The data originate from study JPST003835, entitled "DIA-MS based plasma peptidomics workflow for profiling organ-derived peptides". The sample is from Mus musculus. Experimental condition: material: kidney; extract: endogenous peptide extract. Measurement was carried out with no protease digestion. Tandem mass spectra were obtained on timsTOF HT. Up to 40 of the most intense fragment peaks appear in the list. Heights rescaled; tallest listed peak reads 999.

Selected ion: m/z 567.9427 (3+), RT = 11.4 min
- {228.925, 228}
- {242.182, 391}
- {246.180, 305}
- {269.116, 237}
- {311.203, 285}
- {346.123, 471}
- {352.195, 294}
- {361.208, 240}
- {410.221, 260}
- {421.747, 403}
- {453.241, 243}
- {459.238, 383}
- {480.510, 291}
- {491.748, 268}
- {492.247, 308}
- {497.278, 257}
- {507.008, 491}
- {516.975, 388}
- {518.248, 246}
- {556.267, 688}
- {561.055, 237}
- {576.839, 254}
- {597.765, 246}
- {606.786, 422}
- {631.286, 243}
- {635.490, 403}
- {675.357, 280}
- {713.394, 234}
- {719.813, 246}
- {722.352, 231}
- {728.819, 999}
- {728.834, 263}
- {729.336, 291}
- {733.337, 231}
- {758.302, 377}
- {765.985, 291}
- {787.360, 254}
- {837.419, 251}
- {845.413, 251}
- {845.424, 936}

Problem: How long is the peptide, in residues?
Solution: 14 residues long.

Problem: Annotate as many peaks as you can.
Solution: 246.180 is y2, 346.123 is internal-TED, 352.195 is internal-TLH, 361.208 is y3, 491.748 is b8++, 492.247 is b8++ isotope, 556.267 is b9++, 606.786 is b10++, 631.286 is b5, 719.813 is b12-H2O++, 728.819 is b12++, 729.336 is y12++, 845.424 is b7

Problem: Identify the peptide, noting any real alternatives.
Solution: LMRDDTLHETEDVK
Confidence in the match: very strong, 99%
Other candidates: none